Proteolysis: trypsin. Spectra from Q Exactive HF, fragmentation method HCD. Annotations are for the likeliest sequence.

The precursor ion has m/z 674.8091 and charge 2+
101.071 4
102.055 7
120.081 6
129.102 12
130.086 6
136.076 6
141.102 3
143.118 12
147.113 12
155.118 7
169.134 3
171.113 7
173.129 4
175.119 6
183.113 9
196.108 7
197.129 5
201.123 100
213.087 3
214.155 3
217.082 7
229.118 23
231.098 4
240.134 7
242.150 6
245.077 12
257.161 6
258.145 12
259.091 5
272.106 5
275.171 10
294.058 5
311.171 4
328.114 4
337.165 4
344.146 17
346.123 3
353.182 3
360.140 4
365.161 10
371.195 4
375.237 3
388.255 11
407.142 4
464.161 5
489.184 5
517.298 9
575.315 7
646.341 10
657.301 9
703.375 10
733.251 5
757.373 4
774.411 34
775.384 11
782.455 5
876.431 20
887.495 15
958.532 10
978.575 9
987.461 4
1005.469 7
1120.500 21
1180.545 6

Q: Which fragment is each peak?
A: 101.07 = imm(Q) | 102.06 = imm(E) | 129.10 = y1-H2O | 130.09 = y1-NH3 | 147.11 = y1 | 201.12 = a2 | 213.09 = int ET-H2O | 214.16 = int LQ-CO | 217.08 = int DE-CO | 229.12 = b2 | 231.10 = int ET | 242.15 = int LQ | 245.08 = int DE | 257.16 = y2-H2O | 258.15 = y2-NH3 | 259.09 = int EE | 275.17 = y2 | 328.11 = int DET-H2O | 344.15 = b3 | 346.12 = int DET | 353.18 = int ELQ-H2O | 360.14 = int ETE | 371.20 = int ELQ | 388.26 = y3 | 489.18 = int ETEE | 517.30 = y4 | 646.34 = y5 | 757.37 = y6-H2O | 775.38 = y6 | 876.43 = y7 | 987.46 = y8-H2O | 1005.47 = y8 | 1120.50 = y9

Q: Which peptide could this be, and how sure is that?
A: N[+0.9840]LDETEEELQK - 98%

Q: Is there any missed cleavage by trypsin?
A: No missed cleavages.